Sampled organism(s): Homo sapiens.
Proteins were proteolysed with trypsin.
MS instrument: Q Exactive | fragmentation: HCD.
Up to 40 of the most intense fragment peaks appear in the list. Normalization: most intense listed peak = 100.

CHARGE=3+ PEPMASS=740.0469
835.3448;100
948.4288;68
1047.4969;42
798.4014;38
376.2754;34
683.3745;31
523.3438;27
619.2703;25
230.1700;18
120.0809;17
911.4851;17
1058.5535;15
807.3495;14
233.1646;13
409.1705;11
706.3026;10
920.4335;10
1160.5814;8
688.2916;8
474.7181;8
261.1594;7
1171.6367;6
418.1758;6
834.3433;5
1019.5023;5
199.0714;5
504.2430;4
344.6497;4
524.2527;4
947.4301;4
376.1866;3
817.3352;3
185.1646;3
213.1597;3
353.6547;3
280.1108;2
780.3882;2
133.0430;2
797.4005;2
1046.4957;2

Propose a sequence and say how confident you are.
[+229.1629]-GGC[+57.0215]DSELVIFLDC[+57.0215]FK[+229.1629] (near certain)

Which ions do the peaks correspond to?
120.0809 = imm. F; 133.0430 = imm. C(cam); 185.1646 = LV-CO internal; 213.1597 = LV internal; 230.1700 = whole tag; 233.1646 = IF-CO internal; 261.1594 = IF internal; 376.1866 = FLD internal; 376.2754 = y1; 504.2430 = b3; 523.3438 = y2; 619.2703 = b4; 683.3745 = y3; 688.2916 = b5-H2O; 706.3026 = b5; 780.3882 = y4-H2O; 798.4014 = y4; 807.3495 = a6; 817.3352 = b6-H2O; 835.3448 = b6; 911.4851 = y5; 920.4335 = a7; 948.4288 = b7; 1019.5023 = a8; 1047.4969 = b8; 1058.5535 = y6; 1160.5814 = b9; 1171.6367 = y7

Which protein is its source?
2'-5'-oligoadenylate synthase 3 (OAS3, Q9Y6K5), residues 71 to 85.